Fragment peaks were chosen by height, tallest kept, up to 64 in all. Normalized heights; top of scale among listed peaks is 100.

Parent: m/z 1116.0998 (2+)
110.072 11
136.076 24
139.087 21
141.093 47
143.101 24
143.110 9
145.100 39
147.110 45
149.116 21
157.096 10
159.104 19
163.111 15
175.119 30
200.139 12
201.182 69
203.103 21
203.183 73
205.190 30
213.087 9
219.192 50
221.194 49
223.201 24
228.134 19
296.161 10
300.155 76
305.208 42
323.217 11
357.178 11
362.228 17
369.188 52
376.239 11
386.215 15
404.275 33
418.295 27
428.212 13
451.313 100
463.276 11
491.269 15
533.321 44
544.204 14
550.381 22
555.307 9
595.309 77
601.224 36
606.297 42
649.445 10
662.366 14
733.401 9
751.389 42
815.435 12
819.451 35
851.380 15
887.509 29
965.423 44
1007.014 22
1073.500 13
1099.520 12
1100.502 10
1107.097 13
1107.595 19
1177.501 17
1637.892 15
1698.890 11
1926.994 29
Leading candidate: [iTRAQ8plex]-LDEAGGATAAQIEINK[iTRAQ8plex] plus a sodium ion in place of a proton (+21.982 Da), site not determined, 0.30
Neutral mass: 2230.185 Da
Ion assignments: b1+ 418.295; y1+ 451.313; b2+ 533.321; b3+ 662.366; b4+ 733.401; precursor-H2O++ 1107.097; precursor-NH3++ 1107.595; y14+ 1698.890

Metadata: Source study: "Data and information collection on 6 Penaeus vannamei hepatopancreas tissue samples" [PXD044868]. The sample originates from Penaeus vannamei. The sample: material: hepatopancreas; treatment: white spot syndrome virus infection; time: 12 h post infection. Enzymatic digestion was performed using trypsin. Run on Q Exactive HF.